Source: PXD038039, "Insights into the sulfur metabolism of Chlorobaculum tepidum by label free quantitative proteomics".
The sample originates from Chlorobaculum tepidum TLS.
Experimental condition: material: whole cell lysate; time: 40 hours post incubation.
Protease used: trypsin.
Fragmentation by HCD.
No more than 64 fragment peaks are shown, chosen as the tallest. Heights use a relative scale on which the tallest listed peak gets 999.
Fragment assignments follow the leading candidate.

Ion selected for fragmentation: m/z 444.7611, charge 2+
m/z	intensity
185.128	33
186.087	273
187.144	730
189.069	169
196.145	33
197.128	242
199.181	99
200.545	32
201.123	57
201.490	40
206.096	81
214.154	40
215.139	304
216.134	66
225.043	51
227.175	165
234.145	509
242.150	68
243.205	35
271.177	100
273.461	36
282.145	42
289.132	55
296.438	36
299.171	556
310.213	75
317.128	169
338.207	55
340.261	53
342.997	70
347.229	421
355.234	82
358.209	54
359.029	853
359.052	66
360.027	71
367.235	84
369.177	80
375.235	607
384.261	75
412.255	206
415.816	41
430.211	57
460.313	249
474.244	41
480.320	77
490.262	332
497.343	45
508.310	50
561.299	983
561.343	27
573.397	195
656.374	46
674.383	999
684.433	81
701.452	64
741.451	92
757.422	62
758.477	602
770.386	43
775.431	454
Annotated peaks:
* 375.235 = y3+ +SIR
* 490.262 = y4+ +D
* 561.299 = y5+ +A
* 674.383 = y6+ +I
* 775.431 = y7+ +T
* 215.139 = b2+ +LT
* 271.177 = y2-NH3+
* 358.209 = y3-NH3+
* 656.374 = y6-H2O+
* 757.422 = y7-H2O+
* 197.128 = b2-H2O+
* 310.213 = b3-H2O+
* 187.144 = a2+
* 185.128 = internal IA
* 201.123 = internal SI
Peptide candidates:
- LTIADSIR [0.99]
Modified residues: none; Theoretical neutral mass: 887.5076 Da; Mass error: +0.0 ppm; Backbone bonds with an ion: 5 of 7; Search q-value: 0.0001; Species: Chlorobaculum tepidum; Measured neutral mass: 887.508 Da; Stretches of unproven order: S6-R8
Likely also present: MGQLILSK (2+, m/z 445.26): b2+ 189.069, y2+ 234.145, b3+ 317.128, y3+ 347.229, b4+ 430.211, y4+ 460.313, y5+ 573.397, y6+ 701.452, y7+ 758.477